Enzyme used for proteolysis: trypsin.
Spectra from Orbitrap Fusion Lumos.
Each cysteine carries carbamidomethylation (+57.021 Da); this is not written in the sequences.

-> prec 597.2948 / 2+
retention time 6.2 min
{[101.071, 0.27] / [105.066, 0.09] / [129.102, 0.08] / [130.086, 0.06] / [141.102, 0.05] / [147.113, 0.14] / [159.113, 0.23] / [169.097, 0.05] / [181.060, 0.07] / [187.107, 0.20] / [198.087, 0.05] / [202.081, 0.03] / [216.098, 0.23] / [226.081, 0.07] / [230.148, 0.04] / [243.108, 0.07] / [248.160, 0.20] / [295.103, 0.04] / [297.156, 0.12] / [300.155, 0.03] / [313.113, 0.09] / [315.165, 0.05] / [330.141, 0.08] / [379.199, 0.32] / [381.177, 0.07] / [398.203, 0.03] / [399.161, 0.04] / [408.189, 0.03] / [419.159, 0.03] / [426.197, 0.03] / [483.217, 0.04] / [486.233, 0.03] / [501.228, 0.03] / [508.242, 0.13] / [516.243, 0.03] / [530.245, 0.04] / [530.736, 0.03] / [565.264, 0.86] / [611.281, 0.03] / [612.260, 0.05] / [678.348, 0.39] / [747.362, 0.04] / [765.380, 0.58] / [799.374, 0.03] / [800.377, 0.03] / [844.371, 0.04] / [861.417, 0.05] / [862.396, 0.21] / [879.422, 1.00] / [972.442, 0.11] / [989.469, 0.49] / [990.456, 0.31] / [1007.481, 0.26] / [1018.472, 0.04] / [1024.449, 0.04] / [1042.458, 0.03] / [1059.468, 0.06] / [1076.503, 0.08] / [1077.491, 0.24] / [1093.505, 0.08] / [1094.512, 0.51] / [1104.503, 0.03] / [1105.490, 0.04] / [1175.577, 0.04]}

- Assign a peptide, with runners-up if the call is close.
  VSQNSLGEMTK, probability 99%

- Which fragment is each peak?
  {"y1": 147.113, "y2": 248.160, "y3": 379.199, "y4": 508.242, "y5": 565.264, "y6": 678.348, "y7": 765.380, "y8": 879.422, "y9": 1007.481, "y10": 1094.512, "b2": 187.107, "b3": 315.165, "b5": 516.243, "y1-H2O": 129.102, "y1-NH3": 130.086, "y2-H2O": 230.148, "y7-H2O": 747.362, "y8-H2O": 861.417, "y8-NH3": 862.396, "y9-H2O": 989.469, "y9-NH3": 990.456, "y10-H2O": 1076.503, "y10-NH3": 1077.491, "b2-H2O": 169.097, "b3-H2O": 297.156, "a2": 159.113, "int. SQ-H2O": 198.087, "int. NS": 202.081, "int. SQ": 216.098, "int. QN": 243.108, "int. LGE": 300.155, "int. SQN": 330.141, "int. GEMT": 419.159, "Imm-Q": 101.071}

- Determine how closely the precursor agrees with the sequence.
  Error in ppm: -0.6 (calculated m/z 597.2952).

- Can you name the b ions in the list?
  b2, b3 and b5.

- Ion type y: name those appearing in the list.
  y1, y2, y3, y4, y5, y6, y7, y8, y9 and y10.

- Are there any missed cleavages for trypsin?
  No, none.